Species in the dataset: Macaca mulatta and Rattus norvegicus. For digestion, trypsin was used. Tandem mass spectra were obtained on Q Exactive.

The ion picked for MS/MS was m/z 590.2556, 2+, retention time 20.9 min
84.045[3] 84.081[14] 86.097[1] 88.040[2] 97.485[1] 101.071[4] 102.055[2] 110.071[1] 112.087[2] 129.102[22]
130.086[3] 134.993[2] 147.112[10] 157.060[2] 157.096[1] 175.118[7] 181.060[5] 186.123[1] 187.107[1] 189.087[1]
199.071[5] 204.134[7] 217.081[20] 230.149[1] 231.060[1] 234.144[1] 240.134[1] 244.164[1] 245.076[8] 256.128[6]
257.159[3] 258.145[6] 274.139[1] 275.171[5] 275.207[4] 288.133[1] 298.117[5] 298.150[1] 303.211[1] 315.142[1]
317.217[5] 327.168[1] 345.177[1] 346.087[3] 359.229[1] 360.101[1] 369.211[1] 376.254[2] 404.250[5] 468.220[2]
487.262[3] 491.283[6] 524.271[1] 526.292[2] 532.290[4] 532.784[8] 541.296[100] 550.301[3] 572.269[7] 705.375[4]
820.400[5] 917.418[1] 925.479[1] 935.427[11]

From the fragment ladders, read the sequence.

The precursor ion (m/z 590.2556, charge 2+) has a neutral mass of 1178.497 Da.

y series | from C-terminus | start H2O + H+ (19.018):
y1 147.112: +128.094 = K
y2 275.207: +128.095 = K
y3 376.254: +101.047 = T
y4 491.283: +115.029 = D
y6 705.375: +214.092 = a gap that could be D + V
y7 820.400: +115.025 = D
y8 935.427: +115.027 = D
End of the y ladder to MH+: 244.08 = a gap that could be D + E, or M(+15.99) + P

b fragments, read from the N-terminus, starting with one proton (1.007):
b2 245.076: +244.069 = a gap that could be D + E, or M(+15.99) + P
b3 360.101: +115.025 = D

Result: (244.069 Da)DD(214.092 Da)DTKK, incomplete where a mass is shown.

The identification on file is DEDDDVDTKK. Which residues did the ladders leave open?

244.069: DE, 244.070 by calculation
214.092: DV, 214.095 by calculation
Whole peptide: calculated 1178.494 Da, measured 1178.497.

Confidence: 99%
What each peak is: immonium E-H2O (84.045) | immonium K-NH3 (84.081) | a1 (88.040) | immonium E (102.055) | y1-H2O (129.102) | y1-NH3 (130.086) | y1 (147.112) | a2 (217.081) | b2 (245.076) | y2 (275.207) | int. DTK-H2O (327.168) | int. DTK (345.177) | int. DDD (346.087) | y3-NH3 (359.229) | b3 (360.101) | y3 (376.254) | y8++ (468.220) | y4 (491.283) | y6 (705.375) | y7 (820.400) | y8-H2O (917.418) | y8 (935.427)